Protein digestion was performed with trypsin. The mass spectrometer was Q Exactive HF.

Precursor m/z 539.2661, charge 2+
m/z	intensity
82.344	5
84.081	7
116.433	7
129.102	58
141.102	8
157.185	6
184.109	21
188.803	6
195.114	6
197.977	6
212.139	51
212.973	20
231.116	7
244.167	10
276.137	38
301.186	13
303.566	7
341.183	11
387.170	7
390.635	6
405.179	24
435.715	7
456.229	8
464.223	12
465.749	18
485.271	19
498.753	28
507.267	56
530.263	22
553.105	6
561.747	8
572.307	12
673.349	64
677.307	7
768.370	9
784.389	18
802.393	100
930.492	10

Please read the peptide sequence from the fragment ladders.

Precursor neutral mass is 1076.518 Da (m/z 539.2661, charge state 2+).

y series read C-terminus first; origin at water plus a proton (19.018):
y2 244.167: +225.149 = maybe K + P; order not shown
y3 301.186: +57.019 = G
y5 485.271: +184.085 = maybe P + S; order not shown
y6 572.307: +87.036 = S
y7 673.349: +101.042 = T
y8 802.393: +129.044 = E
y9 930.492: +128.099 = K
What remains between the final y ion and the whole peptide (MH+)? 147.03 = M(+15.99)

b ions: N-terminus first, starting mass one proton (1.007):
b2 276.137: +275.130 = maybe F + Q, or K + M(+15.99); order not shown
b3 405.179: +129.042 = E

These steps get as far as M[Oxidation]KETS[184.085 Da]G[225.149 Da], leaving the gaps open.

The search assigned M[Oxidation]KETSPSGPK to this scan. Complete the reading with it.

184.085 Da is PS, whose residues add up to 184.085.
225.149 Da is PK, whose residues add up to 225.148.
Total: 1076.517 Da calculated, 1076.518 Da from the precursor.

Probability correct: 0.99
Interpreted peaks: 84.081 imm K-NH3; 129.102 y_1-H2O; 212.139 b_2-CH4SO; 244.167 y_2; 276.137 b_2; 301.186 y_3; 341.183 b_3-CH4SO; 387.170 b_3-H2O; 405.179 b_3; 465.749 y_9 2+; 485.271 y_5; 507.267 precursor-CH4SO 2+; 530.263 precursor-H2O 2+; 572.307 y_6; 673.349 y_7; 784.389 y_8-H2O; 802.393 y_8; 930.492 y_9